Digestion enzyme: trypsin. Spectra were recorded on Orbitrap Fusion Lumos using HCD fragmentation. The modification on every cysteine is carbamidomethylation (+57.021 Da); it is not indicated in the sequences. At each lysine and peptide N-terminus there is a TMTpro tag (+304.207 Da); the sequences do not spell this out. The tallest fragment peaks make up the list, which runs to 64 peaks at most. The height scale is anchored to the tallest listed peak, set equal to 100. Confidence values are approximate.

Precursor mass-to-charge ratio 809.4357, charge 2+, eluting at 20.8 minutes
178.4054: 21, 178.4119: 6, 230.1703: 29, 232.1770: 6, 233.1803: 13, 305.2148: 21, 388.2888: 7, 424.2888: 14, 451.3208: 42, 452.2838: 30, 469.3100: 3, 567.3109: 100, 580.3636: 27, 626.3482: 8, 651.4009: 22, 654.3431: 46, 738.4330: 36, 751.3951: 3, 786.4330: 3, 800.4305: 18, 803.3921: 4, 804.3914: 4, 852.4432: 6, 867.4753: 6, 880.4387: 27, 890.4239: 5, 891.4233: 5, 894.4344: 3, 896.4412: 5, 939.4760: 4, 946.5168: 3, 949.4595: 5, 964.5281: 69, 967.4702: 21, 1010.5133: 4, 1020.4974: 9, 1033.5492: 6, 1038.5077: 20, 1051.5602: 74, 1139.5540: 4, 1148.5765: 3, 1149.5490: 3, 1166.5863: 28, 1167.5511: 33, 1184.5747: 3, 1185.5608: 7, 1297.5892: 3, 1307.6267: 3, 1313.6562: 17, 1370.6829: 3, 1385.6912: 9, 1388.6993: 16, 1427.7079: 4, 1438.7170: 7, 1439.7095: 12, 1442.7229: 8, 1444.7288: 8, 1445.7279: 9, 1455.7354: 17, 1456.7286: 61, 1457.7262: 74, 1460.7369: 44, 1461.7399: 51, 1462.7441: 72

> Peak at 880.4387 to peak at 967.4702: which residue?
The gap comes to 87.0315. The residue that fits is serine (S), residue mass 87.0320.

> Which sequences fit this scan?
FDSPESAEK, confident

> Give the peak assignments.
b2: 567.31
y7: 1051.56
y6: 964.53
b3: 654.34
y1: 451.32
y4: 738.43
b8: 1167.55
b1: 452.28
y8: 1166.59
b5: 880.44
y2: 580.36
y3: 651.40
b6: 967.47
cleaved tag: 305.21
b7: 1038.51
p-H2O++: 800.43
a1: 424.29
b7-H2O: 1020.50
a3: 626.35
a5: 852.44
y7-H2O: 1033.55
y5: 867.48
b6-H2O: 949.46
a7: 1010.51
a8: 1139.55
a6: 939.48
y8-H2O: 1148.58
b8-H2O: 1149.55
y6-H2O: 946.52
b4: 751.40

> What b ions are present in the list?
b1, b2, b3, b4, b5, b6, b7 and b8.

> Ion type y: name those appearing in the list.
y1, y2, y3, y4, y5, y6, y7 and y8.

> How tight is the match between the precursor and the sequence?
The expected m/z is 809.4344, making the error +1.6 ppm.